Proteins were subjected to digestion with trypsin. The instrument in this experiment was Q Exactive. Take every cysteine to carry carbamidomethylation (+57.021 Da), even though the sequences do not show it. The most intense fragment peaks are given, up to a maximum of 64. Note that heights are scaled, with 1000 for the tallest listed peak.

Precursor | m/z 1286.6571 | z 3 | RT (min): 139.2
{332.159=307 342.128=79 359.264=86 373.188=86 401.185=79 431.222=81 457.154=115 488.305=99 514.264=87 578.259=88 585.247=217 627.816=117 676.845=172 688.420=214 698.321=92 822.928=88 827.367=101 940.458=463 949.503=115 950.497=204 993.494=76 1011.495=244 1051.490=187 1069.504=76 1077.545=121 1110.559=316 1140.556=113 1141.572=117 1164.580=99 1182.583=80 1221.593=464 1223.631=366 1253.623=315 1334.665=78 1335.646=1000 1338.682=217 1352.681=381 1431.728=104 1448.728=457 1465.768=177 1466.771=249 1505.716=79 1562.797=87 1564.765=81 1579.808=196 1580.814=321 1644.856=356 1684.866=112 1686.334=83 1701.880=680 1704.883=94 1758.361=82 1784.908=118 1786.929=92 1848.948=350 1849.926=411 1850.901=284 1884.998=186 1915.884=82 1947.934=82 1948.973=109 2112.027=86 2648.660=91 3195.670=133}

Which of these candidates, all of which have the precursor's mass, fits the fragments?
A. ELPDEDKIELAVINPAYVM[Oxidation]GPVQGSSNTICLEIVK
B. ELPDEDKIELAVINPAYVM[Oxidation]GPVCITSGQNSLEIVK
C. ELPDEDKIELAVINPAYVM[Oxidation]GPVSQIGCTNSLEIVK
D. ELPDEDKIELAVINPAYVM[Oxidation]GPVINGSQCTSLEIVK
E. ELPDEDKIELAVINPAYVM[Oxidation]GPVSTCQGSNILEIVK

The answer is D. Tally of matched b and y ions: 17 for A, 18 for B, 18 for C, 22 for D and 17 for E.

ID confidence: secure, 99%
Fragment ions: 1335.646 y12, 1701.880 y16, 1221.593 y11, 940.458 b8, 1448.728 y13, 1352.681 b12, 1644.856 y15, 1580.814 b14 13C, 1253.623 b11, 332.159 int(PAY), 1466.771 b13 13C, 585.247 int(PDEDK), 1338.682 y25^2, 688.420 y6, 1579.808 b14, 1051.490 b9-H2O, 1465.768 b13, 676.845 b12^2, 1077.545 y9, 1784.908 y17-CH4SO, 949.503 y8, 457.154 int(PDED), 1684.866 y16-NH3, 1431.728 y13-NH3, 827.367 b7, 1164.580 y10, 488.305 y4, 822.928 y15^2, 578.259 int(PAYVM[Oxidation]), 1562.797 b14-NH3, 359.264 y3, 1182.583 b10, 342.128 int(PDE), 401.185 int(VM[Oxidation]GP), 1334.665 b12-H2O, 1069.504 b9